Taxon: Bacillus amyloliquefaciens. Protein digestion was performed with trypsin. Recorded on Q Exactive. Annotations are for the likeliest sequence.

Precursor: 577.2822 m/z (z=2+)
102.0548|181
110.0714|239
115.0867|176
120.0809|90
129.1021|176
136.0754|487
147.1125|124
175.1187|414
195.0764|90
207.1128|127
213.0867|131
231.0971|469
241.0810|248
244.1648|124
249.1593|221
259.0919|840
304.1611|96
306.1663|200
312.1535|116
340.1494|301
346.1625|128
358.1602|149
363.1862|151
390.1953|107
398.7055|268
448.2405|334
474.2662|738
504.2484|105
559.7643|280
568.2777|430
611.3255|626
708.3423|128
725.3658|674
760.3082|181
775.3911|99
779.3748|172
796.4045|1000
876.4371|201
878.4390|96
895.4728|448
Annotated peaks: {"102.05": "a_1", "110.07": "imm H", "175.12": "y_1", "231.10": "a_2", "241.08": "b_2-18", "259.09": "b_2", "304.16": "y_2", "306.17": "y_5(2+)", "340.15": "b_3-18", "358.16": "b_3", "363.19": "y_6(2+)", "390.20": "y_7-17(2+)", "398.71": "y_7(2+)", "448.24": "y_8(2+)", "474.27": "y_4", "504.25": "y_9-17(2+)", "568.28": "p-18(2+)", "611.33": "y_5", "708.34": "y_6-17", "725.37": "y_6", "779.37": "y_7-17", "796.40": "y_7", "878.44": "y_8-17", "895.47": "y_8"}
Call: EEVANHGLER (almost certain, 99%)
Modified residues: none
Theoretical neutral mass: 1152.5523 Da
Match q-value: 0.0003
Organism: Bacillus amyloliquefaciens
Precursor neutral mass: 1152.550 Da
Residues whose order the peaks leave open: G7-L8